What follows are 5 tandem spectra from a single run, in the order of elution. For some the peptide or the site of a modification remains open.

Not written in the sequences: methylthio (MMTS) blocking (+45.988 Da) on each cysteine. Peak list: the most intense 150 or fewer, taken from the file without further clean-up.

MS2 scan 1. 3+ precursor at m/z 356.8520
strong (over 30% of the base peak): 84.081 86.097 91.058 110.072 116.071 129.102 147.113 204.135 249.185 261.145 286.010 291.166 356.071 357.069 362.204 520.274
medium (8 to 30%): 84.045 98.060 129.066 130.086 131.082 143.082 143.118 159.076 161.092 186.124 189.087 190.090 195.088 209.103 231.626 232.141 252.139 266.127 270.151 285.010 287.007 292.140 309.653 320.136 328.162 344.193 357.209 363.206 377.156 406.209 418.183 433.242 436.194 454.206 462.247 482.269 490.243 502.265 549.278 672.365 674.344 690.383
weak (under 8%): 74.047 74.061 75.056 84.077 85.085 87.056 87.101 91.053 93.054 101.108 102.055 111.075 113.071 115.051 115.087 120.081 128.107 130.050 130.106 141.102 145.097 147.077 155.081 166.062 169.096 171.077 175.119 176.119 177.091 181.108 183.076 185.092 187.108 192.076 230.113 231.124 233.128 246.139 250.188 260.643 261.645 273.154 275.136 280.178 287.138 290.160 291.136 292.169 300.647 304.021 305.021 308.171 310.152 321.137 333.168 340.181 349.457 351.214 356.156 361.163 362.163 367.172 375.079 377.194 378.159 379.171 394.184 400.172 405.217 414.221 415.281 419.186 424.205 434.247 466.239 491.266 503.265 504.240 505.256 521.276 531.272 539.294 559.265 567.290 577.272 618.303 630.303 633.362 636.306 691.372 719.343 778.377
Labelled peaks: 110.072 immonium H | 86.097 immonium L/I | 129.102 y(1)-H2O | 291.166 y(3) | 84.081 immonium K-NH3 | 204.135 y(2) | 362.204 y(4) | 520.274 y(6) | 147.113 y(1) | 130.086 y(1)-NH3 | 418.183 b(5)-H2O | 209.103 internal AH | 143.082 a(2) | 131.082 internal SA-CO | 433.242 y(5) | 436.194 b(5) | 159.076 internal SA | 690.383 y(8) | 186.124 y(2)-H2O | 502.265 y(6)-H2O | 344.193 y(4)-H2O | 195.088 internal HG | 363.206 y(4) isotope | 190.090 b(4)++ | 309.653 b(7)-H2O++ | 292.140 internal T(-h2o)AH | 266.127 internal AHG | 549.278 b(6) | 672.365 y(8)-H2O | 310.152 b(7)-H2O++ isotope | 405.217 y(9)-H2O++ | 101.108 immonium K | 414.221 y(9)++ | 361.163 b(4)-H2O | 636.306 b(7) | 181.108 internal AH-CO | 74.061 y(1)++ | 273.154 y(3)-H2O | 521.276 y(6) isotope | 171.077 b(2) | 187.108 y(2)-NH3 | 155.081 internal T(-h2o)A | 633.362 y(7) | 379.171 b(4) | 230.113 internal SAA | 362.163 b(4)-H2O isotope | 531.272 b(6)-H2O | 618.303 b(7)-H2O | 424.205 b(10)-H2O++ | 419.186 b(5)-H2O isotope | 130.106 y(1)-H2O isotope | 292.169 y(3) isotope | 503.265 y(6)-H2O isotope | 778.377 b(9) | 308.171 internal HGI | 111.075 immonium H isotope | 87.101 immonium L/I isotope | 287.138 internal AASG | 434.247 y(5) isotope | 260.643 y(6)++ | 85.085 immonium K-NH3 isotope
Top hit: ST(-h2o)AHGISAASGK (medium, 65%); or S(-h2o)TAHGISAASGK (very low, 5%); or other (very low, 30%)
Localization is not certain.
Precursor neutral mass: 1067.534 Da

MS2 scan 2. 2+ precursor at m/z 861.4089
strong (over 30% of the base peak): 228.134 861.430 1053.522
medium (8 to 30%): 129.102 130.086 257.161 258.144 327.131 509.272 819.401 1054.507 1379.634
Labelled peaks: 228.134 b(2) | 1053.522 y(8) | 509.272 y(4) | 1379.634 y(11) | 129.102 y(1)-H2O | 258.144 y(2)-NH3 | 819.401 y(6) | 257.161 y(2)-H2O | 327.131 internal NPD | 130.086 y(1)-NH3
Top hit: LNNPDNPHFYYAQK at M+1 (fairly high, 90%)
Bonds covered: 5 of 13; Precursor neutral mass: 1720.803 Da (M+1 peak)

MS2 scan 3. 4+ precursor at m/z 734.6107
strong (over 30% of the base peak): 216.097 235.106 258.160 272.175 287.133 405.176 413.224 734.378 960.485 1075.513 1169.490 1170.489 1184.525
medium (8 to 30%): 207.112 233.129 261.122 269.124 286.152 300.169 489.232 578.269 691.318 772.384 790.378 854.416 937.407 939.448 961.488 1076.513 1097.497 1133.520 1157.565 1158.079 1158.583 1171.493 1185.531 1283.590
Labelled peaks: 216.097 b(2) | 960.485 y(8) | 287.133 b(3) | 1075.513 y(9) | 413.224 y(3) | 235.106 internal AY | 207.112 internal AY-CO | 691.318 y(5) | 1157.565 y(19)++ | 1076.513 y(9) isotope | 261.122 internal PY | 961.488 y(8) isotope | 233.129 internal PY-CO | 578.269 b(15)+++ | 269.124 b(3)-H2O | 790.378 y(6) | 489.232 internal PYLD
Top hit: TNAYATPYLDLEHDKKN(deam)GIVYDHTR (fairly high, 90%)
Precursor mass error: -0.4 ppm; Bonds covered: 9 of 24; Precursor neutral mass: 2934.414 Da

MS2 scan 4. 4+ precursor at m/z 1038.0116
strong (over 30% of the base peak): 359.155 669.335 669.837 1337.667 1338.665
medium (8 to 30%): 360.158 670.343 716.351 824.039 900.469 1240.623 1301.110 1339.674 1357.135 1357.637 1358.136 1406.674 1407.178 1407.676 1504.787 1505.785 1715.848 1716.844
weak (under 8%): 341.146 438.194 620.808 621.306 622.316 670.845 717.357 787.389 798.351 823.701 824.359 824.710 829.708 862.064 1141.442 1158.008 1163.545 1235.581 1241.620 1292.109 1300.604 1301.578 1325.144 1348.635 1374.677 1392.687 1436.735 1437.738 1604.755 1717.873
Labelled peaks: 669.335 y(12)++ | 1337.667 y(12) | 669.837 y(12)++ isotope | 1338.665 y(12) isotope | 1339.674 y(12) 2nd isotope | 1407.178 b(27)++ isotope | 670.343 y(12)++ 2nd isotope | 716.351 y(6) | 1240.623 y(11) | 1407.676 b(27)++ 2nd isotope | 1358.136 b(26)++ 2nd isotope | 1301.110 b(25)++ isotope | 1406.674 b(27)++ | 1357.637 b(26)++ isotope | 900.469 y(8) | 1357.135 b(26)++ | 1241.620 y(11) isotope | 1292.109 b(25)-NH3++ | 1437.738 y(13) isotope | 1436.735 y(13) | 787.389 y(7) | 829.708 b(24)+++ | 670.845 y(12)++ 3rd isotope | 1300.604 b(25)++ | 622.316 internal PPQDLA | 438.194 internal PPQD | 717.357 y(6) isotope | 1348.635 b(26)-NH3++ | 621.306 y(11)++ isotope | 620.808 y(11)++ | 1158.008 b(22)++ | 341.146 internal PQD | 798.351 b(7)
Top hit: N(deam)GELVM(ox)HVVSEHVENAGVHSGDATLIVPPQDLAPETVDR (low, 55%); or NGELVM(ox)HVVSEHVEN(deam)AGVHSGDATLIVPPQDLAPETVDR (very low, 25%); or other (very low, 20%)
Localization is not certain.
Precursor neutral mass: 4148.017 Da

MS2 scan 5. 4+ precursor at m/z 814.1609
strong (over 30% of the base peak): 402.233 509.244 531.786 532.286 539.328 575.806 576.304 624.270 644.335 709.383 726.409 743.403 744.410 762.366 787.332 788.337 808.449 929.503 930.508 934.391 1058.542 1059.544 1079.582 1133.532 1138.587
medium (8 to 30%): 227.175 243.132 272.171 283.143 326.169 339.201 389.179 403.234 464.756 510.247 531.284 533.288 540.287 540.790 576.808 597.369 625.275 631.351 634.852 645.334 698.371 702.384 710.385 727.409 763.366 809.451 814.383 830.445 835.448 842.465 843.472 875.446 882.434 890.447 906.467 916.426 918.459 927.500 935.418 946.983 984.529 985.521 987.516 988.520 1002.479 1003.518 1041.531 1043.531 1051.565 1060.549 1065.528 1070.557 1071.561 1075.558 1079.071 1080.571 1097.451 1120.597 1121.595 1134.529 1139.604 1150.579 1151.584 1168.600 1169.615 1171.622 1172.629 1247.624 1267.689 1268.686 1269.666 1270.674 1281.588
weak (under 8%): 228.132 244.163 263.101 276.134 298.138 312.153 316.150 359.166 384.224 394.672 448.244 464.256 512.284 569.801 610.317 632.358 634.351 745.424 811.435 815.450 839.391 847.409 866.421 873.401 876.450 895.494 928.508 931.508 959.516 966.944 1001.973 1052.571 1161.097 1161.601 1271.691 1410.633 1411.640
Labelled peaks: 624.270 y(5) | 787.332 y(6) | 509.244 y(4) | 726.409 b(6) | 709.383 b(6)-NH3 | 788.337 y(6) isotope | 1079.582 b(20)++ isotope | 1138.587 b(10) | 934.391 y(7) | 1120.597 b(10)-H2O | 326.169 internal PLD | 339.201 b(3)-NH3 | 1151.584 b(21)-H2O++ | 1079.071 b(20)++ | 1281.588 y(10) | 625.275 y(5) isotope | 1051.565 b(9) | 1121.595 b(10)-H2O isotope | 1070.557 b(20)-NH3++ | 1002.479 y(17)++ isotope | 727.409 b(6) isotope | 597.369 b(5) | 510.247 y(4) isotope | 1097.451 y(8) | 710.385 b(6)-NH3 isotope | 1411.640 y(11) isotope | 1052.571 b(9) isotope | 1410.633 y(11) | 569.801 b(10)++ | 1001.973 y(17)++ | 316.150 internal LDS | 298.138 internal LDS-H2O
Top hit: KLNLQEPLDSIATSPVHELAYFYN(deam)GYNR (fairly high, 90%)
Precursor mass error: +1.6 ppm; Bonds covered: 12 of 27; Precursor neutral mass: 3252.614 Da

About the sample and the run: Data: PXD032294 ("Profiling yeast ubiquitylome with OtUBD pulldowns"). The sample was prepared from Saccharomyces cerevisiae. Recorded for this sample: material: whole cell lysate, affinity pulldown eluate; medium: YPD; time: mid-exponential phase. Peptides were generated by digestion with trypsin. The spectra were recorded on Q Exactive.